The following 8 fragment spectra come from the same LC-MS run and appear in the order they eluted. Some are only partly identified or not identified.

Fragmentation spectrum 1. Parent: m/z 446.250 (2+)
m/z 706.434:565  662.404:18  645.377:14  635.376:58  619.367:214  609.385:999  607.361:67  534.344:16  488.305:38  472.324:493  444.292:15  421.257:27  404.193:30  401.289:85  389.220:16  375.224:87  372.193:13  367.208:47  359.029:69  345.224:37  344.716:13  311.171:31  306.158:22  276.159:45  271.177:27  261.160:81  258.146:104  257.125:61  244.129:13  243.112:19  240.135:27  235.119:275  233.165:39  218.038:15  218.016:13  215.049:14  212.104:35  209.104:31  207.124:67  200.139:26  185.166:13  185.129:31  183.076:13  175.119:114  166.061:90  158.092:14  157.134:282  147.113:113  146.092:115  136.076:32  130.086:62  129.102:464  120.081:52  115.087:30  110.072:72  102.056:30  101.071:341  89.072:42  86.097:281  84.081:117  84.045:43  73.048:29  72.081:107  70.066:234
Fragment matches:
147.113,y1
276.159,y2
375.224,y3
488.305,y4
635.376,y5
257.125,b2
404.193,b3
129.102,y1-H2O
130.086,y1-NH3
258.146,y2-H2O
101.071,a1
389.220,internal-QFL
72.081,Imm-V
84.045,Imm-E-H2O
84.081,Imm-K-NH3
86.097,Imm-L/I
102.056,Imm-E
120.081,Imm-F
Putative peptide: [Carbamidomethyl]-AQFLVEK
Confidence: 70%

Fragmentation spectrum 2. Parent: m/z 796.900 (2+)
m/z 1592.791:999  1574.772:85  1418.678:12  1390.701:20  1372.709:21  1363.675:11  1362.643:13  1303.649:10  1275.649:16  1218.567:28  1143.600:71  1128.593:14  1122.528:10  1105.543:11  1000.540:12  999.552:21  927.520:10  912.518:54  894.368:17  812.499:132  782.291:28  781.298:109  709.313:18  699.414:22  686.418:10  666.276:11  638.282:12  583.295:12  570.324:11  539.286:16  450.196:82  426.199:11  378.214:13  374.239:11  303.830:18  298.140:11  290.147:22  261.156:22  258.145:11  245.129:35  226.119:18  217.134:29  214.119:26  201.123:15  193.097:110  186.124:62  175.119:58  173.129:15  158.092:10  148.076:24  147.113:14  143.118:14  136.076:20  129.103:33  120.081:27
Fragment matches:
147.113,y1
261.156,y2
374.239,y3
686.418,y6
912.518,y8
999.552,y9
1128.593,y10
1275.649,y11
1372.709,y12
129.103,y1-H2O
193.097,a1
290.147,a2
1592.791,prec
120.081,Imm-F
136.076,Imm-Y
Putative peptide: [Carbamidomethyl]-YPFESPEAQLLNK
Confidence: 40%

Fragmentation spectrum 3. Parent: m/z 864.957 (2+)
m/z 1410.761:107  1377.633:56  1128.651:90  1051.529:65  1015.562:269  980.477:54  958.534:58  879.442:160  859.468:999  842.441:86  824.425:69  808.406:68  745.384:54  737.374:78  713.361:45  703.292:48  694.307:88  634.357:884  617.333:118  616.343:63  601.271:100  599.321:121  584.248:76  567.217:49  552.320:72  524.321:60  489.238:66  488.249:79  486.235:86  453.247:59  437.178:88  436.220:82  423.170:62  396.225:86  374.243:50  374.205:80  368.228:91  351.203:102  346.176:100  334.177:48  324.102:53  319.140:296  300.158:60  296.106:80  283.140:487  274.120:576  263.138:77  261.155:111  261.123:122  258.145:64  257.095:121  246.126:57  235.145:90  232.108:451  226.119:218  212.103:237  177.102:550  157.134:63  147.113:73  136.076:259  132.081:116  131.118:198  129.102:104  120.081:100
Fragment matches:
147.113,y1
261.155,y2
374.243,y3
634.357,y5
859.468,y7
958.534,y8
1015.562,y9
1128.651,y10
1410.761,y13
319.140,b2
601.271,b5
129.102,y1-H2O
617.333,y5-NH3
745.384,y6-NH3
842.441,y7-NH3
584.248,b5-NH3
177.102,a1
212.103,internal-NP
226.119,internal-PQ
261.123,internal-PY
283.140,internal-PNA
374.205,internal-PYL
396.225,internal-PNAI
453.247,internal-PNAIG
486.235,internal-PQPY
488.249,internal-PYLN
599.321,internal-PQPYL
713.361,internal-PQPYLN
120.081,Imm-F
136.076,Imm-Y
Putative peptide: [Carbamidomethyl]-FNPNAIGVPQPYLNK
Confidence: 70%

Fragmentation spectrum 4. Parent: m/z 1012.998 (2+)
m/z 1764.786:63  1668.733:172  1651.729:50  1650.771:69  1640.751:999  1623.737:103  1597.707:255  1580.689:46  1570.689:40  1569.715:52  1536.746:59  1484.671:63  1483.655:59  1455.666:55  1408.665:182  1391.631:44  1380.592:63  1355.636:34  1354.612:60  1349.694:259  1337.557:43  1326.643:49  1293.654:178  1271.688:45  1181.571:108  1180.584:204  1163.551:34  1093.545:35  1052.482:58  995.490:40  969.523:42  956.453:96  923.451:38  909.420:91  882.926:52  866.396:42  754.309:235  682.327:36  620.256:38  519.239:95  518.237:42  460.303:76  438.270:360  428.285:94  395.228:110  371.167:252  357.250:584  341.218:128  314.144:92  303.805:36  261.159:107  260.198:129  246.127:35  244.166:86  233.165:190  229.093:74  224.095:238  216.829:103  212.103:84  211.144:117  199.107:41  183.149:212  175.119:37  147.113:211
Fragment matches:
147.113,y1
260.198,y2
357.250,y3
428.285,y4
923.451,y8
1093.545,y10
1180.584,y11
1293.654,y12
1408.665,y13
1536.746,y15
1650.771,y16
882.926,y17++
956.453,y18++
261.159,b2
1354.612,b13
1483.655,b14
1597.707,b15
1668.733,b16
1163.551,y11-NH3
1580.689,b15-NH3
1651.729,b16-NH3
233.165,a2
1455.666,a14
1569.715,a15
1640.751,a16
Putative peptide: IFNNGADLSGITEENAPLK with a sodium ion in place of a proton (+21.982 Da); the site is not settled
Confidence: 90%

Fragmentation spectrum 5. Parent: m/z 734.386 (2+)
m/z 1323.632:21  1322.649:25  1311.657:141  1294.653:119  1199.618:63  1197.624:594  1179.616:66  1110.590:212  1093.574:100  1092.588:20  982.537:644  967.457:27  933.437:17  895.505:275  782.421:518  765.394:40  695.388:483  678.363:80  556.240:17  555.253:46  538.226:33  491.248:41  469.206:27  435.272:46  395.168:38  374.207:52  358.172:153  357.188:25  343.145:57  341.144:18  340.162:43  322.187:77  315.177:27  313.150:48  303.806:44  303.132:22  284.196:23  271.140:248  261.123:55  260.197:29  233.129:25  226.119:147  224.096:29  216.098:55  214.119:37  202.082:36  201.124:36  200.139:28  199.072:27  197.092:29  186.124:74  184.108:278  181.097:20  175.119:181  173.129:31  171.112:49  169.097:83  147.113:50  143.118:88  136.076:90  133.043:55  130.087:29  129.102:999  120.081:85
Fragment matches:
175.119,y1
322.187,y2
435.272,y3
695.388,y5
782.421,y6
895.505,y7
982.537,y8
1110.590,y9
1197.624,y10
271.140,b2
358.172,b3
678.363,y5-NH3
765.394,y6-NH3
1092.588,y9-H2O
1093.574,y9-NH3
1179.616,y10-H2O
1294.653,y11-NH3
340.162,b3-H2O
341.144,b3-NH3
469.206,b4-NH3
555.253,b5-H2O
556.240,b5-NH3
129.102,a1
173.129,internal-SL-CO
201.124,internal-SL
202.082,internal-NS
216.098,internal-SQ
233.129,internal-PY-CO
261.123,internal-PY
303.132,internal-SQS
374.207,internal-PYL
120.081,Imm-F
136.076,Imm-Y
Putative peptide: [Carbamidomethyl]-VNSQSLSPYLFR
Confidence: 65%

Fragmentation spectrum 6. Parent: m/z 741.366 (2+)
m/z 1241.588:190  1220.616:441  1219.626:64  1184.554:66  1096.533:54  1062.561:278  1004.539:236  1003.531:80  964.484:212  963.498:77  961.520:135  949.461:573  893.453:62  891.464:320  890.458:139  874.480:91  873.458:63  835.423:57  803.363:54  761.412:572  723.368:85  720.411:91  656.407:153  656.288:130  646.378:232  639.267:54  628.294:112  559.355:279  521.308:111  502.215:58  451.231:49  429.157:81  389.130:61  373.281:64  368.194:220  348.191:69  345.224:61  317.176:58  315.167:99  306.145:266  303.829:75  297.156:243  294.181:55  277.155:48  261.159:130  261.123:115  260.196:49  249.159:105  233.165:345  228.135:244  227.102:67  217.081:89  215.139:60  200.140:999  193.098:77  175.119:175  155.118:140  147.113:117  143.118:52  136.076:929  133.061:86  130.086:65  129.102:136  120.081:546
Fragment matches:
147.113,y1
294.181,y2
521.308,y4
723.368,y6
949.461,y8
1096.533,y9
228.135,b2
315.167,b3
129.102,y1-H2O
130.086,y1-NH3
277.155,y2-NH3
297.156,b3-H2O
368.194,b4-H2O
200.140,a2
306.145,internal-SAF
656.288,internal-PESDNL
120.081,Imm-F
Putative peptide: [Carbamidomethyl]-GISAFPESDNLFK
Confidence: 65%

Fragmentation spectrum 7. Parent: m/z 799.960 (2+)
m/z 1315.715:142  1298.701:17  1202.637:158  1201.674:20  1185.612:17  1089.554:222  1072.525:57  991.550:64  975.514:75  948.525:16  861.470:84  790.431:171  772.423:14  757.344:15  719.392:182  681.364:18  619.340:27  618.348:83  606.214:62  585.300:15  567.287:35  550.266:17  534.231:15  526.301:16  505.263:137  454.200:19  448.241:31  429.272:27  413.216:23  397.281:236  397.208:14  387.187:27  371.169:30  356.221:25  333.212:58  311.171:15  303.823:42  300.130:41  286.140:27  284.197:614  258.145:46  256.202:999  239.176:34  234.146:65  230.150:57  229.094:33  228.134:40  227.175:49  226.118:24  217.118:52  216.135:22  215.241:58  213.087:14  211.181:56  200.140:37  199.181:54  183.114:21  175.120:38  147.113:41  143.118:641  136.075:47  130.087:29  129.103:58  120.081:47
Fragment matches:
147.113,y1
234.146,y2
333.212,y3
448.241,y4
505.263,y5
618.348,y6
719.392,y7
790.431,y8
861.470,y9
975.514,y10
1089.554,y11
1202.637,y12
1315.715,y13
284.197,b2
397.281,b3
129.103,y1-H2O
130.087,y1-NH3
216.135,y2-H2O
217.118,y2-NH3
772.423,y8-H2O
1072.525,y11-NH3
1185.612,y12-NH3
1298.701,y13-NH3
143.118,a1
256.202,a2
199.181,internal-LL-CO
200.140,internal-IN-CO
227.175,internal-LL
228.134,internal-IN
229.094,internal-NN
286.140,internal-LGD
300.130,internal-NNA
371.169,internal-NNAA
387.187,internal-TLGD
413.216,internal-INNA
Putative peptide: [Carbamidomethyl]-LLLINNAATLGDVSK
Confidence: 70%

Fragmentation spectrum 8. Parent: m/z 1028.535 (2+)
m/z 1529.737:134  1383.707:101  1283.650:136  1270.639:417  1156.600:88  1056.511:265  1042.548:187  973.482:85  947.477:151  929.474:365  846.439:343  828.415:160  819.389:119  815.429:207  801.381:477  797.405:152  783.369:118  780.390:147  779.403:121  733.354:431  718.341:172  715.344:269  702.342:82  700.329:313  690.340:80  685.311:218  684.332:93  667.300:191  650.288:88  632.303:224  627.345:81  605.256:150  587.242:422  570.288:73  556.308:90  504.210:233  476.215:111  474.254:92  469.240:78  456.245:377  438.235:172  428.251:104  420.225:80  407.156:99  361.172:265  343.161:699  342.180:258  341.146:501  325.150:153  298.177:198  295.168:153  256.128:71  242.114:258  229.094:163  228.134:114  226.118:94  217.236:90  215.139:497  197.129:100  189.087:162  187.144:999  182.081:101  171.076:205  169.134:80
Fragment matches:
182.081,y1
295.168,y2
189.087,b2
361.172,b4
474.254,b5
702.342,b7
815.429,b8
1283.650,b13
171.076,b2-H2O
242.114,b3-H2O
343.161,b4-H2O
456.245,b5-H2O
570.288,b6-H2O
684.332,b7-H2O
685.311,b7-NH3
715.344,b14-NH3++
929.474,b18-NH3++
226.118,internal-PGA
341.146,internal-PGAD
342.180,internal-INN
407.156,internal-GADY
504.210,internal-PGADY
605.256,internal-PGADYT
Putative peptide: STATINNIKPGADYTITLY
Confidence: 90%
Elemental formula: C92H146N22O31
Calculated monoisotopic mass: 2055.0524 Da

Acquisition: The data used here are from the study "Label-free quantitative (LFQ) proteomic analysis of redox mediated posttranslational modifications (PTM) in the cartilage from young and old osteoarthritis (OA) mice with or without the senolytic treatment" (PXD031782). The analysed material came from Mus musculus. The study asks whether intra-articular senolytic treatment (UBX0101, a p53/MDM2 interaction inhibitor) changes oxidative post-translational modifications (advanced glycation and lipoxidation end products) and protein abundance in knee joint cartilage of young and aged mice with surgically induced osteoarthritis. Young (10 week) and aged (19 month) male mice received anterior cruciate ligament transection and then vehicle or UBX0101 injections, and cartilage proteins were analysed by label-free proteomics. The sample: strain: C57BL/6; material: knee joint cartilage; health: osteoarthritis (anterior cruciate ligament transection). Digestion protease: trypsin. The mass spectrometer was Q Exactive HF.